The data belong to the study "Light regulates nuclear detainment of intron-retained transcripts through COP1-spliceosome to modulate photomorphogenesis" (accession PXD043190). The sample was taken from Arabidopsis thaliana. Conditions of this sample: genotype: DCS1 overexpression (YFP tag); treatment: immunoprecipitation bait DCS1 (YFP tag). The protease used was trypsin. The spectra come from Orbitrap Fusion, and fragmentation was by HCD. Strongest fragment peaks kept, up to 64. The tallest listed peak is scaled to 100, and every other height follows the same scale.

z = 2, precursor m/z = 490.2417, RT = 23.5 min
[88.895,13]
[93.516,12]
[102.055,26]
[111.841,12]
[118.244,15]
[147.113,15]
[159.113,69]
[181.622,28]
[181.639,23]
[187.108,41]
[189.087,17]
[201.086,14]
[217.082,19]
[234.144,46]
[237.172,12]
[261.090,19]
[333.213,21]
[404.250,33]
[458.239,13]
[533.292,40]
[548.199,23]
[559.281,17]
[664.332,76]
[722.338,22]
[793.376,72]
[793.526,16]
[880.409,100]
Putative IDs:
1) VSEMEAVSK [confident]
Mods: none
Formula: C40H70N10O16S
Share of listed intensity explained: 75%
Bonds covered: 8 of 8
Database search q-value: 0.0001
Residues whose order the peaks leave open: none
Interpreted peaks: 147.113 -> y1, 234.144 -> y2, 333.213 -> y3, 404.250 -> y4, 533.292 -> y5, 664.332 -> y6, 793.376 -> y7, 880.409 -> y8, 187.108 -> b2, 159.113 -> a2, 189.087 -> internal SE-CO, 201.086 -> internal EA, 217.082 -> internal SE, 261.090 -> internal EM, 102.055 -> imm E